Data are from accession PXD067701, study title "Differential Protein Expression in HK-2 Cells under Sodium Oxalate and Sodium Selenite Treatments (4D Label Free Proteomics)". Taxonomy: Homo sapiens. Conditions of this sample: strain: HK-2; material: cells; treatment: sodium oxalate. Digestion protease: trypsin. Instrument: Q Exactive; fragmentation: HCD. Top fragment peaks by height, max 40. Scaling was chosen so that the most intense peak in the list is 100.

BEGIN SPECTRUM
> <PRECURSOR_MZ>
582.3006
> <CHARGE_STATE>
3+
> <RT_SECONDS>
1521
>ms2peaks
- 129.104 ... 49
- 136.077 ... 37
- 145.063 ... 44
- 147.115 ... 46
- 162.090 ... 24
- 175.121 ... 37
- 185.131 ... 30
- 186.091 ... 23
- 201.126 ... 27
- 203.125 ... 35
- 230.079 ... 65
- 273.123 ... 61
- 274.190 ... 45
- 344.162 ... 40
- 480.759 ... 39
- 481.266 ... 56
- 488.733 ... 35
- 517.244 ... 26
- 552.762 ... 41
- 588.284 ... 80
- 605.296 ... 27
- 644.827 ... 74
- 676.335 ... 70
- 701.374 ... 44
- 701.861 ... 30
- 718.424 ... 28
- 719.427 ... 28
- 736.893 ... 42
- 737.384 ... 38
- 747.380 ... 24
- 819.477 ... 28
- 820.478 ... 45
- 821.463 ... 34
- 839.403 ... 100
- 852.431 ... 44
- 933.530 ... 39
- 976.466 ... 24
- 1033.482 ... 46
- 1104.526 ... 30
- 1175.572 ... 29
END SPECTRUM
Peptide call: SGQALLAAGHYASDEVR - 0.99
Formula: C74H117N23O26; Calculated monoisotopic mass: 1743.8540 Da; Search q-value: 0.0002; Protein match: Spectrin alpha chain, non-erythrocytic 1 (SPTAN1, Q13813); Position in protein: 423-439; Termini: one end was not made by the enzyme; Stretches of unproven order: S1-G2, S13-E15
Fragment ions: 175.121: y1 +R, 274.190: y2 +V, 605.296: y5 +SDE, 676.335: y6 +A, 839.403: y7 +Y, 976.466: y8 +H, 488.733: y8^2, 1033.482: y9 +G, 517.244: y9^2, 1104.526: y10 +A, 552.762: y10^2, 1175.572: y11 +A, 588.284: y11^2, 644.827: y12^2 +L, 701.374: y13^2 +L, 736.893: y14^2 +A, 145.063: b2 +SG, 273.123: b3 +Q, 344.162: b4 +A, 185.131: int. AL, 186.091: int. GQ, 136.077: imm(Y)